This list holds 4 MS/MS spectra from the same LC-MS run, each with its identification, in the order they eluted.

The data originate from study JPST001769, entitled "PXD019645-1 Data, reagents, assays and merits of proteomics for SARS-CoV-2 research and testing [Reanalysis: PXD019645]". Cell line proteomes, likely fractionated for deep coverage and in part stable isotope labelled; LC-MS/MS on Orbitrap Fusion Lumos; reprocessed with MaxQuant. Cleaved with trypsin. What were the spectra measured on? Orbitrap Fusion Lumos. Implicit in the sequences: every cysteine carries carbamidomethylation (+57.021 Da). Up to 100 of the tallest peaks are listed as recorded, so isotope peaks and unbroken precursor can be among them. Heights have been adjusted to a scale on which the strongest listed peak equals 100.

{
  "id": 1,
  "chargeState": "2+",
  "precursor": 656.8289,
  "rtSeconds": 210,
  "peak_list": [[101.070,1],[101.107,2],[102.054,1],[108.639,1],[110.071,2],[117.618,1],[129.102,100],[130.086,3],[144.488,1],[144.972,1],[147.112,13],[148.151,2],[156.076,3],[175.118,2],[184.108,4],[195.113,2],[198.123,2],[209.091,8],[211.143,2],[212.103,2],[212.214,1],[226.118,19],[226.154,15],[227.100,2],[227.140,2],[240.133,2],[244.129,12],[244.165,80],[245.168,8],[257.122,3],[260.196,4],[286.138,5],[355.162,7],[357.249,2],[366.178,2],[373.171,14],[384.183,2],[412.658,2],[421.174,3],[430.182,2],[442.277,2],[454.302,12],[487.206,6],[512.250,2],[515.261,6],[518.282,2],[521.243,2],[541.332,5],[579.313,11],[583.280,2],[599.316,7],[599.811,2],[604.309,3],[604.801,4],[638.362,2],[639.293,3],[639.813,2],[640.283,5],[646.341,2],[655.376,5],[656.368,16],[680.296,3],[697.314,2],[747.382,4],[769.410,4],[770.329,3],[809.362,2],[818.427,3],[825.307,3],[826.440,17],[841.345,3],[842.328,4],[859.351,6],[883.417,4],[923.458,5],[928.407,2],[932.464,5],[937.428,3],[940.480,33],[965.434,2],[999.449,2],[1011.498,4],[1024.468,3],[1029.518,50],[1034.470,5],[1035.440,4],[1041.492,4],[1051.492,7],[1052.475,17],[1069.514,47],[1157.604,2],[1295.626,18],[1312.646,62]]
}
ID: DKENGNNSPLPK
Match confidence: 99%
Share of listed intensity explained: 64%; Order not shown by the fragments: none
Labelled peaks:
| m/z | ion |
|---|---|
| 129.102 | y1-18 |
| 244.165 | y2 |
| 1312.646 | precursor |
| 1069.514 | y10 |
| 940.480 | y9 |
| 226.118 | b2-18 |
| 826.440 | y8 |
| 226.154 | y2-18 |
| 373.171 | b3 |
| 147.112 | y1 |
| 454.302 | y4 |
| 244.129 | b2 |
| 245.168 | y2 iso1 |
| 355.162 | b3-18 |
| 599.316 | y11^2 |
| 859.351 | b8 |
| 541.332 | y5 |
| 923.458 | y9-17 |
| 842.328 | b8-17 |
| 769.410 | y7 |
| 841.345 | b8-18 |
| 130.086 | y1-17 |
| 421.174 | b8-18^2 |
| 357.249 | y3 |
| 227.100 | b2-17 |
| 227.140 | y2-17 |
| 430.182 | b8^2 |
| 101.107 | immonium K |
| 211.143 | internal-PL |
| 102.054 | immonium E |

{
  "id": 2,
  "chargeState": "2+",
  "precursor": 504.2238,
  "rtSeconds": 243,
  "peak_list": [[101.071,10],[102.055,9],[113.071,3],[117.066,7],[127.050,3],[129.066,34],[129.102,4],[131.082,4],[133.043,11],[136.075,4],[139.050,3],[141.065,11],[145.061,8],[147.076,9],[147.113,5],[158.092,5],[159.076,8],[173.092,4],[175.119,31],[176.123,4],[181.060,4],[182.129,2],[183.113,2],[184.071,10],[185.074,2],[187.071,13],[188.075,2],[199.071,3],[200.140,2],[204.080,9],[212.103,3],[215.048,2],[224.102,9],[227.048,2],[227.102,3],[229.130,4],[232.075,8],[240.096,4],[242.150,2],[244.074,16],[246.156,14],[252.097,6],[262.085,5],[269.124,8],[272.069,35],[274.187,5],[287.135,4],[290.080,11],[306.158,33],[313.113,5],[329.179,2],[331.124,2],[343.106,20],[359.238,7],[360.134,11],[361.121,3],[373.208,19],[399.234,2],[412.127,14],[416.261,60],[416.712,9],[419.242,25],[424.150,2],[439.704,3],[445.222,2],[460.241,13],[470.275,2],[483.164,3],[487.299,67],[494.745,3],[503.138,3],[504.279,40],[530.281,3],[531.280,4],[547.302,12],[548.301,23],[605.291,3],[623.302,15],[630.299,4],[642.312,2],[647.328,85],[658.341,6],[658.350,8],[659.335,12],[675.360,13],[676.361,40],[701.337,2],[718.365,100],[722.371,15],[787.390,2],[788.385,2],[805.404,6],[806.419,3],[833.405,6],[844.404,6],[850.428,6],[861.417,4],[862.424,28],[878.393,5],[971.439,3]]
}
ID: ECACAGLAR
Match confidence: 99%
Share of listed intensity explained: 50%; Order not shown by the fragments: none
Labelled peaks:
| m/z | ion |
|---|---|
| 718.365 | y7 |
| 647.328 | y6 |
| 487.299 | y5 |
| 416.261 | y4 |
| 272.069 | b2-18 |
| 129.066 | internal-AG |
| 175.119 | y1 |
| 343.106 | b3-18 |
| 246.156 | y2 |
| 133.043 | immonium C(cam) |
| 290.080 | b2 |
| 360.134 | internal-ACAG |
| 101.071 | internal-AG-28 |
| 102.055 | a1 |
| 204.080 | internal-CA-28 |
| 232.075 | internal-CA |
| 359.238 | y3 |
| 158.092 | y1-17 |
| 878.393 | y8 |
| 262.085 | a2 |
| 630.299 | y6-17 |
| 229.130 | y2-17 |
| 176.123 | y1 iso1 |
| 439.704 | y8^2 |
| 361.121 | b3 |
| 399.234 | y4-17 |
| 242.150 | internal-AGL |
| 470.275 | y5-17 |
| 701.337 | y7-17 |
Looks chimeric with: GSGEQQIMR, charge 2, m/z 503.24; its peaks: b2 145.061, y2 306.158, b4 331.124, y3 419.242, y4 547.302, y5 675.360

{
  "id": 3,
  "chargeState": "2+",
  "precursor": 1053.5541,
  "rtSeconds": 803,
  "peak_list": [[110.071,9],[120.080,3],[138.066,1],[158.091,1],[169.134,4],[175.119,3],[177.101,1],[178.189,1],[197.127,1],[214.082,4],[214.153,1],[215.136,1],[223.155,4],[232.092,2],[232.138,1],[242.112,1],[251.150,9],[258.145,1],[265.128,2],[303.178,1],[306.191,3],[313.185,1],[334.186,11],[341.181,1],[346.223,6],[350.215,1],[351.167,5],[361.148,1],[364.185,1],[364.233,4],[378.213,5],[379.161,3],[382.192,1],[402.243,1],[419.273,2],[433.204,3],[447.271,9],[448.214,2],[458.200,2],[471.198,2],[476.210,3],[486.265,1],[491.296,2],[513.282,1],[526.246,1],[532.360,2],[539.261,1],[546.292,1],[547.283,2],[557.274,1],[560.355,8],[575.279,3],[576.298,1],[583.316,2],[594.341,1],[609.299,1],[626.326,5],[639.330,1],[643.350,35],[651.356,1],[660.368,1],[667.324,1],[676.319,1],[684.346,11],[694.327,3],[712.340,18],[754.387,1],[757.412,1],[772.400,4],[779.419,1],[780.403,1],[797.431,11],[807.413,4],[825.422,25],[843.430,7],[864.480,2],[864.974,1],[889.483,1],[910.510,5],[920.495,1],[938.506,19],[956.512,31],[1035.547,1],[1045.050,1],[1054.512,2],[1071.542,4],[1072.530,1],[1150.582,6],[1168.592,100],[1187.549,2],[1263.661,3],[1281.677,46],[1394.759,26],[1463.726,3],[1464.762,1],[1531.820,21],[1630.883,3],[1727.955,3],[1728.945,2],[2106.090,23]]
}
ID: SSGFPVHLLPDIAEPGSVAGR
Match confidence: 99%
Share of listed intensity explained: 90%; Order not shown by the fragments: S1-G3, G16-S17
Labelled peaks:
| m/z | ion |
|---|---|
| 1168.592 | y12 |
| 1281.677 | y13 |
| 643.350 | y7 |
| 956.512 | y10 |
| 1394.759 | y14 |
| 825.422 | b8 |
| 2106.090 | precursor |
| 1531.820 | y15 |
| 938.506 | b9 |
| 712.340 | b7 |
| 797.431 | a8 |
| 684.346 | a7 |
| 334.186 | internal-PVH |
| 110.071 | immonium H |
| 251.150 | internal-HL |
| 447.271 | internal-PVHL |
| 560.355 | internal-PVHLL |
| 843.430 | y9 |
| 1150.582 | b11 |
| 626.326 | y7-17 |
| 351.167 | a4 |
| 910.510 | a9 |
| 364.233 | internal-HLL |
| 223.155 | internal-HL-28 |
| 214.082 | b3-18 |
| 1071.542 | y11 |
| 169.134 | internal-PV-28 |
| 807.413 | b8-18 |
| 772.400 | y8 |
| 120.080 | immonium F |
| 1263.661 | b12 |
| 1630.883 | y16 |
| 476.210 | b5 |
| 694.327 | b7-18 |
| 575.279 | b6 |
| 379.161 | b4 |
| 175.119 | y1 |
| 1727.955 | y17 |
| 864.480 | y17^2 |
| 232.092 | b3 |
| 547.283 | a6 |
| 448.214 | a5 |
| 1728.945 | y17 iso1 |
| 458.200 | b5-18 |
| 864.974 | y17^2 iso1 |
| 303.178 | y3 |
| 197.127 | internal-PV |
| 341.181 | internal-PGSV |
| 920.495 | b9-18 |
| 557.274 | b6-18 |
| 361.148 | b4-18 |
| 526.246 | internal-PDIAE |
| 350.215 | internal-VHL |
| 158.091 | y1-17 |
| 402.243 | y4 |
| 757.412 | y15-18^2 |
| 242.112 | internal-PGS |
| 1035.547 | b10 |
| 754.387 | y8-18 |
| 546.292 | y6 |
| 258.145 | internal-SVA |
| 232.138 | y2 |

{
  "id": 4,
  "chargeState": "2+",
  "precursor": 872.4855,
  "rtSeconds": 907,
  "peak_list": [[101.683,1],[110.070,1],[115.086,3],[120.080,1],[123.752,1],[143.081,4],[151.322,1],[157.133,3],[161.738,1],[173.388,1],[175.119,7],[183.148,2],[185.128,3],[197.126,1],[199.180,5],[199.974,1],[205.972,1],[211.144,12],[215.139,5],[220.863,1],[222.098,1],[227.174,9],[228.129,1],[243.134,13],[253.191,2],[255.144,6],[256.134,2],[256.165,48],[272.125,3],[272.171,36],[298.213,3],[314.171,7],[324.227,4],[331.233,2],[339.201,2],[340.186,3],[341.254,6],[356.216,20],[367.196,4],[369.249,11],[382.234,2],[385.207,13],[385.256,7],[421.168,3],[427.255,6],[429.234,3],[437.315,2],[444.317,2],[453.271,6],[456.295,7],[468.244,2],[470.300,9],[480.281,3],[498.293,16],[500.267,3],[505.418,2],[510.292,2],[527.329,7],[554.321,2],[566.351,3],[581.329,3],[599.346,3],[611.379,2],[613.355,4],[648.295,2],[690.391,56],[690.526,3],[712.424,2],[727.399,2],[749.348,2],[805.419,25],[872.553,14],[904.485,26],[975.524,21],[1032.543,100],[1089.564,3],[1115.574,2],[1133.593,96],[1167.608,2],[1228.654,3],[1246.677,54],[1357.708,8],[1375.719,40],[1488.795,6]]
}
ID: AALLELTGAVDYAAIPR
Match confidence: 99%
Share of listed intensity explained: 84%; Order not shown by the fragments: none
Labelled peaks:
| m/z | ion |
|---|---|
| 1032.543 | y10 |
| 1133.593 | y11 |
| 690.391 | y6 |
| 1246.677 | y12 |
| 256.165 | b3 |
| 1375.719 | y13 |
| 272.171 | y2 |
| 904.485 | y8 |
| 805.419 | y7 |
| 975.524 | y9 |
| 356.216 | internal-LLE |
| 498.293 | b5 |
| 243.134 | internal-LE |
| 211.144 | internal-IP |
| 369.249 | b4 |
| 470.300 | a5 |
| 227.174 | internal-LL |
| 1357.708 | y13-18 |
| 527.329 | y5 |
| 456.295 | y4 |
| 385.256 | y3 |
| 175.119 | y1 |
| 341.254 | a4 |
| 1488.795 | y14 |
| 255.144 | y2-17 |
| 427.255 | internal-ALLE |
| 199.180 | internal-LL-28 |
| 215.139 | internal-LT |
| 143.081 | b2 |
| 298.213 | internal-ALL |
| 185.128 | internal-AL |
| 480.281 | b5-18 |
| 421.168 | internal-DYAA |
| 115.086 | a2 |
| 157.133 | internal-AL-28 |
| 1115.574 | y11-18 |
| 712.424 | b7 |
| 611.379 | b6 |
| 183.148 | internal-IP-28 |
| 197.126 | internal-LT-18 |